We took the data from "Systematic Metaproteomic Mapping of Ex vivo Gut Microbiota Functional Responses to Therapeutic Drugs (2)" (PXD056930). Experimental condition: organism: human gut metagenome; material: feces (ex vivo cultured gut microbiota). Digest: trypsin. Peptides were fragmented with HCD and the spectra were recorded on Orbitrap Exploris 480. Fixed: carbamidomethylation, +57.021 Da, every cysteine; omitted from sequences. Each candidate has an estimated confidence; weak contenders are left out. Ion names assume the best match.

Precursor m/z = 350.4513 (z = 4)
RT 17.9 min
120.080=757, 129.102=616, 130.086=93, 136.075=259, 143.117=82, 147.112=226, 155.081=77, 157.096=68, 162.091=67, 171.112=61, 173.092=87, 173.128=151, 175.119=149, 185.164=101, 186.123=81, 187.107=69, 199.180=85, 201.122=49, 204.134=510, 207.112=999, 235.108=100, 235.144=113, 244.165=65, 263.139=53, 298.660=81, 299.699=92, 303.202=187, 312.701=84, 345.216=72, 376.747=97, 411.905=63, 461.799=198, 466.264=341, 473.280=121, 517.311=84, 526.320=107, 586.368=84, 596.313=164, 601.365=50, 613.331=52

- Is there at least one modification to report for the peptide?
  No modifications to list.

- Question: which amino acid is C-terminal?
  R = arginine.

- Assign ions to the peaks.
  175.12  y1
186.12  y3++
312.70  y5++
376.75  y6++
461.80  y8++
526.32  y9++
517.31  y9-H2O++
120.08  F immonium

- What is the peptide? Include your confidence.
  FEAEGIKPRPVR
Probability correct: 0.99
Lower-ranked matches: n/a